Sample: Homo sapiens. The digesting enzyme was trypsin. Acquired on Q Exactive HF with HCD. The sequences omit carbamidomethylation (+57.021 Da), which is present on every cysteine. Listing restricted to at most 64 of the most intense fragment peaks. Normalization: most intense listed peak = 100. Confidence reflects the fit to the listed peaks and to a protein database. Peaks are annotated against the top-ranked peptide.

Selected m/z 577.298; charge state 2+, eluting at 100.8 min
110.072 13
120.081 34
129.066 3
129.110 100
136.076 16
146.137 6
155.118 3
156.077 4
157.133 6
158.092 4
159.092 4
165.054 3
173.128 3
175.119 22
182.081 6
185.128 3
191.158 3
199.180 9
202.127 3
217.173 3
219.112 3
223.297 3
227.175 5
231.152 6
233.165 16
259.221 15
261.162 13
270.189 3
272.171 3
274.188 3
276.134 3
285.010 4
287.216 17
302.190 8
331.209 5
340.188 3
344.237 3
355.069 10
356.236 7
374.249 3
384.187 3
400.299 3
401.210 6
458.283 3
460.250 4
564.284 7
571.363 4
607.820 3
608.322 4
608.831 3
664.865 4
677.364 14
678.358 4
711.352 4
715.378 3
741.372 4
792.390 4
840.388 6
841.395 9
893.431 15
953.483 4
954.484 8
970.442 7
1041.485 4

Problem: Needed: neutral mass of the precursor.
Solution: (m/z − 1.00728) × 2 = 1152.581 Da.

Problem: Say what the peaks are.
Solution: [(175.119, "y1 +R"), (401.210, "y3 +PE"), (564.284, "y4 +Y"), (677.364, "y5 +L"), (792.390, "y6 +D"), (893.431, "y7 +T"), (261.162, "b2 +FL"), (158.092, "y1-NH3"), (384.187, "y3-NH3"), (233.165, "a2"), (120.081, "imm. F"), (136.076, "imm. Y")]

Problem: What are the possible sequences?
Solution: FLTDLYPER
Confidence: 0.99

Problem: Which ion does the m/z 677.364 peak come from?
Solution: What appears at m/z 677.364 is y5, namely the last 5 residues (LYPER), charge 1+.